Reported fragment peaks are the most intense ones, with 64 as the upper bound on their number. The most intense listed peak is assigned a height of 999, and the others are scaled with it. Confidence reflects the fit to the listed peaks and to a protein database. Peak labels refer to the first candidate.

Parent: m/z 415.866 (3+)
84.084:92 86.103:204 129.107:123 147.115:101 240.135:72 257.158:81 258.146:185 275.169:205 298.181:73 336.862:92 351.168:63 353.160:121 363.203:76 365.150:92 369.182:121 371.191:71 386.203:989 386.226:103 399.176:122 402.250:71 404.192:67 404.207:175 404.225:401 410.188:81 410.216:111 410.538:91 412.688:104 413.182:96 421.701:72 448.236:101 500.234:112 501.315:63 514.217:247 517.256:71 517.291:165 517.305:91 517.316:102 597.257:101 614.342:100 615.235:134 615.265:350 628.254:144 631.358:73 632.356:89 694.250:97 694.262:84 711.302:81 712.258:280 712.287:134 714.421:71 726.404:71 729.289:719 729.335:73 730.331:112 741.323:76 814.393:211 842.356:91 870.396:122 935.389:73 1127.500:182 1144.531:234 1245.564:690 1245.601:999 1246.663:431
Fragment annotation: 147.115: y1, 257.158: y2-H2O, 258.146: y2-NH3, 275.169: y2, 353.160: b3, 365.150: b6 2+, 371.191: LEQ internal, 386.203: y3-H2O, 404.207: y3, 410.188: p-NH3 3+, 412.688: b7-H2O 2+, 413.182: b7-NH3 2+, 421.701: b7 2+, 500.234: b4, 517.291: y4, 712.258: b6-NH3, 729.289: b6, 729.335: y6-NH3
Plausible peptides:
- (+57.02)-TGHFDNLEQK (45%)
- TGH(+57.02)FDNLEQK (30%)
Positional isomers that this scan does not fully resolve.

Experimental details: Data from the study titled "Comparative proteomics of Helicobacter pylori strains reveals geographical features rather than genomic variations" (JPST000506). Conditions of this sample: organism: Helicobacter pylori. The proteins underwent trypsin digestion.